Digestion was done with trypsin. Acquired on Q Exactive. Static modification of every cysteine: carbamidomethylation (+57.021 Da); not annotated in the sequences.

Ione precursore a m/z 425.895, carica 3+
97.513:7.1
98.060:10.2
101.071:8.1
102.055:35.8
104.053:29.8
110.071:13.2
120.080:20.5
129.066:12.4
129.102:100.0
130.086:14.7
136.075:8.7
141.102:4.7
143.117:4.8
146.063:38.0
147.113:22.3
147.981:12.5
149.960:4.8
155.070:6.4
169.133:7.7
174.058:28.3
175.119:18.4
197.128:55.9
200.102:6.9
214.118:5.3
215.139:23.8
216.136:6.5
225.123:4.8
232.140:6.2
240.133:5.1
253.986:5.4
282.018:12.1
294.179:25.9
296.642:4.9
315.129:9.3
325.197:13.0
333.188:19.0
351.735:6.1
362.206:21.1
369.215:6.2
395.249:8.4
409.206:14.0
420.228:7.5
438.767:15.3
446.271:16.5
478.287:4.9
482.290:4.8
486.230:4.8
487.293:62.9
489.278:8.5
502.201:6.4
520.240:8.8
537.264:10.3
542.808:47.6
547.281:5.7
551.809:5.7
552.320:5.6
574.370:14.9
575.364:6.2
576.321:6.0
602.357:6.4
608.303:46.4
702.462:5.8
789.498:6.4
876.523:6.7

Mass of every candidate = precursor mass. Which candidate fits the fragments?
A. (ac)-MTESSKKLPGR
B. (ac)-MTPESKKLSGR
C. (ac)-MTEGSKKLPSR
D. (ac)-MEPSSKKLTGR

D fits best.

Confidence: secure, 99%
Fragment matches: y1 = 175.119; y2 = 232.140; y3 = 333.188; y4 = 446.271; y5 = 574.370; y6 = 702.462; y6²⁺ = 351.735; y7 = 789.498; y7²⁺ = 395.249; y8 = 876.523; y8²⁺ = 438.767; y9²⁺ = 487.293; y9³⁺ = 325.197; y10²⁺ = 551.809; b1 = 174.058; y9-H2O²⁺ = 478.287; y10-H2O²⁺ = 542.808; a1 = 146.063; immonium E = 102.055; immonium M = 104.053